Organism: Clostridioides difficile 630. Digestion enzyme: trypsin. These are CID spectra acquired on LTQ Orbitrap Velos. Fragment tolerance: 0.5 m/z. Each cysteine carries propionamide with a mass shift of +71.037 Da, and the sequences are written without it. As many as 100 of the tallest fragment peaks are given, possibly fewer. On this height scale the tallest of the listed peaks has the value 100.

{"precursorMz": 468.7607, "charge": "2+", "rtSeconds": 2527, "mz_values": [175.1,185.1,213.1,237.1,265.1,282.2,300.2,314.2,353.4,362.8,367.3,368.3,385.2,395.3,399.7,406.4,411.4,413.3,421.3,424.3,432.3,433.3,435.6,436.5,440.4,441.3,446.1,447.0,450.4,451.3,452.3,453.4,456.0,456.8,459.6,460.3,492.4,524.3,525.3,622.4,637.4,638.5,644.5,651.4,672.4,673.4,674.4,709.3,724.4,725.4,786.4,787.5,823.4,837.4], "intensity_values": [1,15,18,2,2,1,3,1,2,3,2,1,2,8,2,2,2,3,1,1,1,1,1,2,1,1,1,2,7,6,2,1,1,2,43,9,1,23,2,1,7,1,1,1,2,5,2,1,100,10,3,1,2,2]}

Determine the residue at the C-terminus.
Arginine, i.e. R.

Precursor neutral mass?
Multiplying (m/z − 1.00728) by 2 gives a neutral mass of 935.507 Da.

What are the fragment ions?
524.3 y4, 637.4 y5, 724.4 y6, 362.8 y6 2+, 213.1 b2, 300.2 b3, 413.3 b4, 395.3 b4-H2O, 185.1 a2, 385.2 a4, 459.6 precursor-H2O 2+, 525.3 y4 M+1, 638.5 y5 M+1, 725.4 y6 M+1

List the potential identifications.
1) LVSLGYER | 0.99